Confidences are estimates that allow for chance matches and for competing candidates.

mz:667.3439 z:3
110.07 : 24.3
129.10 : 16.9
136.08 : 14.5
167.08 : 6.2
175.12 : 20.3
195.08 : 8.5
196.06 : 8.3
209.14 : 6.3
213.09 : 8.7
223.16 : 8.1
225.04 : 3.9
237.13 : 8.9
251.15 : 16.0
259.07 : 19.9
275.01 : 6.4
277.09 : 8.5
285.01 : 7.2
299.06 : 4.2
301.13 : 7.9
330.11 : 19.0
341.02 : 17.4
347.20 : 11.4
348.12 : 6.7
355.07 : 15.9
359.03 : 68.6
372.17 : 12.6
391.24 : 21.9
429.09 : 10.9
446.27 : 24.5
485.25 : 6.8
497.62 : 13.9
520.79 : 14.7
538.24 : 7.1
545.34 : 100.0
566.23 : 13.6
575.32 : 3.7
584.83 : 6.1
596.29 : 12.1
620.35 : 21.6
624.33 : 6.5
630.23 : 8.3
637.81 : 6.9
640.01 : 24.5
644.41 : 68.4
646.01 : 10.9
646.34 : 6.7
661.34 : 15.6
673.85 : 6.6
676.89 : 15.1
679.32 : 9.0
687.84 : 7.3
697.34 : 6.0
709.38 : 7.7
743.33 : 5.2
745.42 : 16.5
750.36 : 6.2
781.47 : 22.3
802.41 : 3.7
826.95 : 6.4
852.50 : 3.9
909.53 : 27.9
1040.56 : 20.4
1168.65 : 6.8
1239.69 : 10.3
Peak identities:
110.07 H immonium
136.08 Y immonium
175.12 y1
209.14 int HV-CO
213.09 b2-CH4SO
223.16 int HL-CO
237.13 int HV
251.15 int HL
259.07 b2-H2O
277.09 b2
301.13 int YH
330.11 b3-H2O
347.20 y3
348.12 b3
372.17 b6-H2O²⁺
391.24 y7²⁺
446.27 y4
485.25 int AYHL
520.79 y10²⁺
545.34 y5
575.32 y16³⁺
584.83 y11²⁺
620.35 y12²⁺
624.33 y17³⁺
630.23 b5-H2O
644.41 y6
646.01 precursor-CH4SO³⁺
661.34 precursor-H2O³⁺
676.89 y13²⁺
743.33 b6-H2O
745.42 y14²⁺
781.47 y7
826.95 y15²⁺
852.50 y8
909.53 y9
1040.56 y10
1168.65 y11
1239.69 y12
Putative peptide: EM[Oxidation]AYHLAKMGAHVVVTAR
Confidence in the match: almost certain, 99%
Modified residues: oxidation on M2; Elemental formula: C87H142N26O24S2; Monoisotopic mass: 1999.0132 Da; Intensity explained: 68%; Organism: Homo sapiens; Order not fixed by the main ion series: T16-A17

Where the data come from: Species of origin: Homo sapiens. Digestion enzyme: trypsin. Fragmented by HCD.